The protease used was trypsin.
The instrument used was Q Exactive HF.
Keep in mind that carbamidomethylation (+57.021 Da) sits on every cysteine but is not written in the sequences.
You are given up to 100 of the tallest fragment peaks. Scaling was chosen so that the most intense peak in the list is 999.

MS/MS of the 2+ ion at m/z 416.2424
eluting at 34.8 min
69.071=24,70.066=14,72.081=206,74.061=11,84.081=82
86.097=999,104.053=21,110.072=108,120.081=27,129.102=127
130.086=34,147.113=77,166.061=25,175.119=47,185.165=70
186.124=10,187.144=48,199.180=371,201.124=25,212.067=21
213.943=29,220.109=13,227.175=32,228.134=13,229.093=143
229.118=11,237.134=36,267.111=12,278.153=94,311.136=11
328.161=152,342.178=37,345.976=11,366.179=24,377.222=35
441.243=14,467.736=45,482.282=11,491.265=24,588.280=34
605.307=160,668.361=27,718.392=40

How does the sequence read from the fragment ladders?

The precursor's neutral mass is 830.470 Da, given m/z 416.2424 and charge 2+.

y ladder, starting at 19.018 for water plus a proton, read from the C-terminus:
y1 147.113: +128.095 = K
y2 278.153: +131.040 = M
y3 377.222: +99.069 = V
y4 491.265: +114.043 = N
y5 605.307: +114.042 = N
y6 718.392: +113.085 = L/I
Whole peptide (MH+) minus the last y ion: 113.09 = L/I

Answer: the peptide is LINNVMK, with calculated mass 830.468 Da. These steps cannot tell L from I.

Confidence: near certain
Annotation: 86.097 [imm(L/I)], 199.180 [a2+], 72.081 [imm(V)], 605.307 [y5+], 328.161 [NNV internal], 229.093 [NN internal], 129.102 [y1-H2O+], 278.153 [y2+], 84.081 [imm(K-NH3)], 147.113 [y1+], 718.392 [y6+], 342.178 [INN internal], 377.222 [y3+], 588.280 [y5-NH3+], 130.086 [y1-NH3+], 227.175 [b2+], 491.265 [y4+], 104.053 [imm(M)], 441.243 [INNV internal], 228.134 [IN internal]